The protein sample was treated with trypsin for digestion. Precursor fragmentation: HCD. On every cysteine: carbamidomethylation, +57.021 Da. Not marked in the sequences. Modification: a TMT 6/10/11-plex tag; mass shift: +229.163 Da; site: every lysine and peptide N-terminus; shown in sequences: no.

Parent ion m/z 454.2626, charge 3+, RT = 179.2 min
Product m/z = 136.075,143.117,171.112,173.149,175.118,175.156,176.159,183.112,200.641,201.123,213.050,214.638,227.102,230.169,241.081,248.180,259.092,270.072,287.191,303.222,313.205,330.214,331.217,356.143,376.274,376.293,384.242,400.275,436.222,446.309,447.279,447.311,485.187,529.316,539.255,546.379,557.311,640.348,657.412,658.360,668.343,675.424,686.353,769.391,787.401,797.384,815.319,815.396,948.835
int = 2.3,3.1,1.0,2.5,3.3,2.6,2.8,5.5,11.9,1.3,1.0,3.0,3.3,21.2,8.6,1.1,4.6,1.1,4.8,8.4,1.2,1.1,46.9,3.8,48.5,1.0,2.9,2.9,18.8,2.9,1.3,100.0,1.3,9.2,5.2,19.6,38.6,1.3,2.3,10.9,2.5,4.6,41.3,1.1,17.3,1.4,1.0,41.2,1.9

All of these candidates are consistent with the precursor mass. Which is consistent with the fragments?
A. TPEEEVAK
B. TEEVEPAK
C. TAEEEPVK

Answer: A
Matched b and y fragment ions: 8 for A, 3 for B and 2 for C.

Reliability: 99%
Peak labels:
143.117: VA-CO internal
171.112: VA internal
227.102: PE internal
230.169: tag ion
241.081: EE-H2O internal
259.092: EE internal
303.222: a1
331.217: b1
356.143: PEE internal
376.274: y1
400.275: a2
447.311: y2
485.187: PEEE internal
529.316: a3
546.379: y3
557.311: b3
657.412: y4-H2O
658.360: a4
668.343: b4-H2O
675.424: y4
686.353: b4
787.401: a5
797.384: b5-H2O
815.396: b5